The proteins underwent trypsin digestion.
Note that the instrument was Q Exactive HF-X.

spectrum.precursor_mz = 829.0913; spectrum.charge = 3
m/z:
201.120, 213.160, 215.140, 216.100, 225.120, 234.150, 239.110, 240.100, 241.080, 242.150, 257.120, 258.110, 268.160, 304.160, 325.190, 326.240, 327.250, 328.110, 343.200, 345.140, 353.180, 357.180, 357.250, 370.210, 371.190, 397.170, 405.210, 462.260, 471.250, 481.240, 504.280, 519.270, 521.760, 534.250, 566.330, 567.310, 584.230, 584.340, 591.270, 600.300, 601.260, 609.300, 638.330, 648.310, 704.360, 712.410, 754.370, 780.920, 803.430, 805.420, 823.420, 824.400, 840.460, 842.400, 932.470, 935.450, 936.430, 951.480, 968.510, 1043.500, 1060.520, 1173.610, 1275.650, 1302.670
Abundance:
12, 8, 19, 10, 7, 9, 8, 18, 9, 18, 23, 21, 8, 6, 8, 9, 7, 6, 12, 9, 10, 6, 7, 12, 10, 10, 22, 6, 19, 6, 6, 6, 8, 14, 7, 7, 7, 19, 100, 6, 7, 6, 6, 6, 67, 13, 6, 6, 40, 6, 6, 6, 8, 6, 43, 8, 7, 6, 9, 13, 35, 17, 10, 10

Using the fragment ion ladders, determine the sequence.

A neutral mass of 2484.252 Da follows from the precursor at m/z 829.0913 with charge 3+.

With water plus a proton (19.018) as the starting point, the y ladder from the C-terminus reads:
y2 304.160: +285.142 = possibly E + R, or V + W (order not shown)
y3 405.210: +101.050 = T
y4 534.250: +129.040 = E
y5 591.270: +57.020 = G
y6 704.360: +113.090 = L/I
y7 803.430: +99.070 = V
y8 932.470: +129.040 = E
y9 1060.520: +128.050 = Q
y10 1173.610: +113.090 = L/I
y11 1302.670: +129.060 = E
MH+ minus the last y ion: 1182.59 = an unresolved gap

We read the b series from the N-terminus, starting from a proton (1.007):
b2 215.140: +214.133 = possibly L/I + T (order not shown)
b3 343.200: +128.060 = Q
b4 471.250: +128.050 = Q
b5 584.340: +113.090 = L/I
b6 712.410: +128.070 = Q
b7 840.460: +128.050 = Q
b8 968.510: +128.050 = Q

Across the two ladders, b 968.510 to the complement of y 1302.670: 215.09 = possibly N + T, or Q + S (order not shown)

Sequence with mass gaps: {214.133}QQLQQQ{215.09}ELQEVLGET{285.142}. L = Leu or Ile.

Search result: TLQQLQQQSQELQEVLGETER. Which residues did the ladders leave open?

214.133 Da is TL, whose residues add up to 214.132.
215.09 Da is SQ, whose residues add up to 215.091.
285.142 Da is ER, whose residues add up to 285.144.
Calculated mass 2484.246 Da; observed 2484.252 Da.

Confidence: confident, 99%
Annotated peaks: 591.270 y5, 704.360 y6, 932.470 y8, 803.430 y7, 1060.520 y9, 405.210 y3, 258.110 QE internal, 215.140 b2, 584.340 b5, 471.250 b4, 240.100 QE-H2O internal, 242.150 LQ internal, 1173.610 y10, 534.250 y4, 712.410 b6, 1043.500 y9-NH3, 370.210 LQQ internal, 343.200 b3, 1302.670 y11, 371.190 QEL internal, 353.180 QEL-H2O internal, 216.100 QS internal, 345.140 SQE internal, 968.510 b8, 213.160 VL internal, 840.460 b7, 325.190 b3-H2O, 521.760 y9-H2O++, 566.330 b5-H2O, 567.310 b5-NH3, 357.180 QEV internal, 951.480 y16++, 304.160 y2, 823.420 y14++